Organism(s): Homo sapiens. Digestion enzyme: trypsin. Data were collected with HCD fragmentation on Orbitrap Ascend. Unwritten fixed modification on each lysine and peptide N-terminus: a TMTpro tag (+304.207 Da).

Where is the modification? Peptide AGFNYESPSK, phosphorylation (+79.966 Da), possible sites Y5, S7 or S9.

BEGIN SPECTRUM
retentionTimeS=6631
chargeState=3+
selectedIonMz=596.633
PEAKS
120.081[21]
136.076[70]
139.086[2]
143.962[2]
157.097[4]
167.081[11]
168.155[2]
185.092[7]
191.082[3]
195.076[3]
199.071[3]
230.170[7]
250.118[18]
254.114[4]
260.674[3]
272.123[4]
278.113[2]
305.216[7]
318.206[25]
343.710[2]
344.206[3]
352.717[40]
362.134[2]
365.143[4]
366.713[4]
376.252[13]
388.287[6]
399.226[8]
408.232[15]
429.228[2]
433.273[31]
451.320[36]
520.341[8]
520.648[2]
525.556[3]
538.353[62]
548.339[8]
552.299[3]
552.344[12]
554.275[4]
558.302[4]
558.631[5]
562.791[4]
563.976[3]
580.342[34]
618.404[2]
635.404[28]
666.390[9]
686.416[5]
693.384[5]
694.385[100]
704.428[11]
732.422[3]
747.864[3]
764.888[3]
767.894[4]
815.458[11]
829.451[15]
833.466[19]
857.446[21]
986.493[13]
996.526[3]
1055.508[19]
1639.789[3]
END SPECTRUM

Site = S7; peptide = AGFNYES(ph)PSK. Take b5 at 857.446 and b6 at 986.493: this evidence fits S7 and not Y5. Putting the modification on S7 matches y3^2+ at 318.206, y2 at 538.353 and y3 at 635.404; putting it on S9 does not.

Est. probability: 99%
Interpreted peaks:
imm F	120.081
imm Y	136.076
int(PS-CO)	157.097
int(PS-H2O)	167.081
int(PS)	185.092
int(NY-CO)	250.118
y2-H2O^2+	260.674
int(NY)	278.113
intact tag	305.216
y3^2+	318.206
y4-H3PO4^2+	352.717
b1	376.252
b2	433.273
y1	451.320
y2-H2O	520.341
y2	538.353
a3	552.344
precursor-H3PO4^3+	563.976
b3	580.342
y3	635.404
a4	666.390
b4	694.385
y4-H3PO4	704.428
a5	829.451
y5-H3PO4	833.466
b5	857.446
b6	986.493
y6-H3PO4	996.526
b7-H3PO4	1055.508